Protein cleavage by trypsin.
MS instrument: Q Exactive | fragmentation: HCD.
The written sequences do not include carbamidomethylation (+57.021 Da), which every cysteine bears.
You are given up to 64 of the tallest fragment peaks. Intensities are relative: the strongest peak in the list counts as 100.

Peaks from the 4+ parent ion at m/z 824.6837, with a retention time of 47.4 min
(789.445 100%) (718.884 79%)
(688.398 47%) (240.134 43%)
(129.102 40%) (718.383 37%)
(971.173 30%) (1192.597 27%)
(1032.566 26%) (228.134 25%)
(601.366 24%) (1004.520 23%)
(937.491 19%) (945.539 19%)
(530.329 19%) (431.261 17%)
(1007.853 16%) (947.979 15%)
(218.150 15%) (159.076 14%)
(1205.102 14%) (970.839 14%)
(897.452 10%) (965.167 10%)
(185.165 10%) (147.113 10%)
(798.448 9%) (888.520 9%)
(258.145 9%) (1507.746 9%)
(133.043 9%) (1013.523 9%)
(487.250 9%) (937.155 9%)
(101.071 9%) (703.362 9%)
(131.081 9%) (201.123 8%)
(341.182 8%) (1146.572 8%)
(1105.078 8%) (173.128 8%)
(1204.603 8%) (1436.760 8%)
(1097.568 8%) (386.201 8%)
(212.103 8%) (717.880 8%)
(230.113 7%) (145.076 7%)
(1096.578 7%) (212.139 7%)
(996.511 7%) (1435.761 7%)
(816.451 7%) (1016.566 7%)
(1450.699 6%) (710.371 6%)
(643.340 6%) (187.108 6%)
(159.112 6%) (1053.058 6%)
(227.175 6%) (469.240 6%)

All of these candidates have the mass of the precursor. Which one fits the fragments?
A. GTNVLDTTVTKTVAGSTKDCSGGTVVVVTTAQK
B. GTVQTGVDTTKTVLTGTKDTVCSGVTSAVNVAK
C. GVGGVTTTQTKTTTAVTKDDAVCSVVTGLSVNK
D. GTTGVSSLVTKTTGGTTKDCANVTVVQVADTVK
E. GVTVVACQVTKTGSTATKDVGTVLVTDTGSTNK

B

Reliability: 0.99
Peak labels: 147.113 is y1; 218.150 is y2; 159.112 is y3++; 431.261 is y4; 530.329 is y5; 601.366 is y6; 688.398 is y7; 789.445 is y8; 888.520 is y9; 945.539 is y10; 1032.566 is y11; 1192.597 is y12; 1507.746 is y15; 897.452 is y18++; 947.979 is y19++; 1004.520 is y20++; 937.155 is y28+++; 970.839 is y29+++; 1013.523 is y30+++; 159.076 is b2; 258.145 is b3; 386.201 is b4; 487.250 is b5; 643.340 is b7; 1204.603 is b24++; 129.102 is y1-H2O; 201.123 is y2-NH3; 240.134 is b3-H2O; 469.240 is b5-H2O; 131.081 is a2; 212.103 is internal-QT-H2O; 228.134 is internal-VQ; 230.113 is internal-QT; 101.071 is Q immonium; 133.043 is C(cam) immonium; 937.491 is y28+++ 13C; 971.173 is y29+++ 13C; 1205.102 is b24++ 13C